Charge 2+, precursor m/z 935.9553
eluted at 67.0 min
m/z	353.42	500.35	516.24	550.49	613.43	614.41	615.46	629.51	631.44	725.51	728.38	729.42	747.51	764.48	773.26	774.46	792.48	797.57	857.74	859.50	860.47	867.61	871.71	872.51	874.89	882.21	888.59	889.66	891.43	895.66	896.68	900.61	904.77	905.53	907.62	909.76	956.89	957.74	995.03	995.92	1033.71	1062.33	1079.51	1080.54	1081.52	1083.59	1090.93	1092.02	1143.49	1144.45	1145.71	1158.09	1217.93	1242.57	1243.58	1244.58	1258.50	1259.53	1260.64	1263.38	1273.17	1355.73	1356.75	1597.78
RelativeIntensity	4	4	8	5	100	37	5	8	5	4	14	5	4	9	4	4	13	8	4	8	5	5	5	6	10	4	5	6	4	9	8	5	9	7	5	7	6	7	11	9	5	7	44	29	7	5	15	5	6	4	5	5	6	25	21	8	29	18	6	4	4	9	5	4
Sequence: [Gln->pyro-Glu]-QKFELYYGMDPLEVR
Match probability: 99%
Competing matches: none
Formula: C87H127N19O25S
Calculated monoisotopic mass: 1869.8971 Da
Error: -0.6 ppm
Bond coverage: 7 of 14
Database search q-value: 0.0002
Protein: Rhomboid-like protein (TCDM_05679, V5DEG5)
Neutral mass: 1869.896 Da
Order not shown by the fragments: Q1-E4, Y7-G8, P11-E13, V14-R15
Fragment matches: y(5) (613.43) | y(5) isotope (614.41) | b(5) (629.51) | y(6) (728.38) | y(6) isotope (729.42) | a(6) (764.48) | b(6) (792.48) | y(7) (859.50) | y(7) isotope (860.47) | y(9) (1079.51) | y(9) isotope (1080.54) | b(9) (1143.49) | b(9) isotope (1144.45) | y(10) (1242.57) | y(10) isotope (1243.58) | b(10) (1258.50) | b(10) isotope (1259.53) | y(11) (1355.73) | y(11) isotope (1356.75) | b(13) (1597.78)

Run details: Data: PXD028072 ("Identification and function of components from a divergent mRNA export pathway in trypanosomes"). The sample is from Trypanosoma cruzi Dm28c. Sample details: strain: Dm28c; genotype: wild type. Digestion: trypsin. Instrument | LTQ Orbitrap XL ETD. MS2 resolution: low (0.5 m/z tolerance).